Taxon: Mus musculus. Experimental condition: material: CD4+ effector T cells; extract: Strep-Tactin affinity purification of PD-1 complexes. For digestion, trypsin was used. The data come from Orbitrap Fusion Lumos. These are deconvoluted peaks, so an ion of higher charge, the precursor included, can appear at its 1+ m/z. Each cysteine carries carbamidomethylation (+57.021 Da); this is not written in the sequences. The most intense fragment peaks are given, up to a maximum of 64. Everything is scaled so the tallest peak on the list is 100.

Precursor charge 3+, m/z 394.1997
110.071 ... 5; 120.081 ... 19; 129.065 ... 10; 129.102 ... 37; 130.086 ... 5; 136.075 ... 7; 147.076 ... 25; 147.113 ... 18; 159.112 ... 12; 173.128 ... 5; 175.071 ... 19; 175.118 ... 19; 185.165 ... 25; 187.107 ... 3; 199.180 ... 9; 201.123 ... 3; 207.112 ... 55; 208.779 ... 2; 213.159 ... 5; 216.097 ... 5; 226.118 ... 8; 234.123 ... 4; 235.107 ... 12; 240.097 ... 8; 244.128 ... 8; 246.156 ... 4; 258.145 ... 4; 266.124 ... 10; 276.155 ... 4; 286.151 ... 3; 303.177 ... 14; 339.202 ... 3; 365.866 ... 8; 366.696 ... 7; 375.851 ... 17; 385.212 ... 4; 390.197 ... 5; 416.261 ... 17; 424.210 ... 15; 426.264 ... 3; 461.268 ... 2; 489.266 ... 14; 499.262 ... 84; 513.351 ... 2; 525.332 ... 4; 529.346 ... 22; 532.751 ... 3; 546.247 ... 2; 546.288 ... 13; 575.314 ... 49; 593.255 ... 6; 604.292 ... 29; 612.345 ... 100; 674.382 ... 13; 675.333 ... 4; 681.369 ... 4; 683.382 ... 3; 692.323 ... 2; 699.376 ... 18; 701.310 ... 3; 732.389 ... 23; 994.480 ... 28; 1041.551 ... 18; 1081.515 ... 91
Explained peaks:
120.081: imm F
129.102: y1-H2O
130.086: y1-NH3
147.113: y1
159.112: a2
187.107: b2
258.145: y2-H2O
276.155: y2
366.696: y6^2
390.197: y3
424.210: y7^2
489.266: y4
532.751: y9-NH3^2
604.292: y5
692.323: b6
732.389: y6
994.480: y8
1081.515: y9
Leading candidate: VSFDKDVNEK
Match confidence: 0.99
Calculated monoisotopic mass: 1179.5772 Da
Backbone bonds with an ion: 9 of 9
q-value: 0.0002
Source protein: Signal transducer and activator of transcription (Stat1, A0A087WSP5)
Species: Mus musculus
Neutral mass: 1179.577 Da